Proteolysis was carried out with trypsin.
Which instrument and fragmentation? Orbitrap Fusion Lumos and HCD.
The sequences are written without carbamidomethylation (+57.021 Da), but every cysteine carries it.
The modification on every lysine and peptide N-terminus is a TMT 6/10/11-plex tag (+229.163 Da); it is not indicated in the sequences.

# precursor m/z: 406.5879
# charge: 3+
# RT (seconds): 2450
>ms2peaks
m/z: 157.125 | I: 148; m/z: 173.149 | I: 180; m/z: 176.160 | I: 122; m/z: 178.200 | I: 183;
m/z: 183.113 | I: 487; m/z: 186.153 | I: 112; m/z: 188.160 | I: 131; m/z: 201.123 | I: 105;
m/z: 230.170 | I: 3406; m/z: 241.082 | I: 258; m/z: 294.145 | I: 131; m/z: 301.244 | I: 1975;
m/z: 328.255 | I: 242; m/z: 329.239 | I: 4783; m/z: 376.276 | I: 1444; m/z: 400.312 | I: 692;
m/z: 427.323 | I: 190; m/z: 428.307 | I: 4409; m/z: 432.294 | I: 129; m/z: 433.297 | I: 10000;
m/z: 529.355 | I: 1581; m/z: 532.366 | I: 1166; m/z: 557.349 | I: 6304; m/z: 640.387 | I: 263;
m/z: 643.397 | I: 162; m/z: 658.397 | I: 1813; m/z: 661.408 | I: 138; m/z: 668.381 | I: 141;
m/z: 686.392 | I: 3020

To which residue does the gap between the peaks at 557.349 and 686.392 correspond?
The gap amounts to 129.043; the matching residue is glutamate (E) at residue mass 129.043.

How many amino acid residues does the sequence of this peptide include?
It has 7 residues.

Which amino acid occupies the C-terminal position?
Lysine, K.

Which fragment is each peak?
  376.276 y1+
  433.297 y2+
  532.366 y3+
  661.408 y4+
  329.239 b1+
  428.307 b2+
  557.349 b3+
  686.392 b4+
  643.397 y4-H2O+
  668.381 b4-H2O+
  301.244 a1+
  400.312 a2+
  529.355 a3+
  658.397 a4+
  230.170 cleaved tag

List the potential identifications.
VVEEVGK
Posterior probability: 0.99

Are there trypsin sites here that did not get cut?
No missed cleavages.

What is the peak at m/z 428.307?
The ion b2+ accounts for m/z 428.307: the first 2 residues (VV), charge 1+.

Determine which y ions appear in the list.
y1, y2, y3 and y4.

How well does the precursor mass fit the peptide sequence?
Compared with the calculated m/z (406.5884), the error amounts to -1.2 ppm.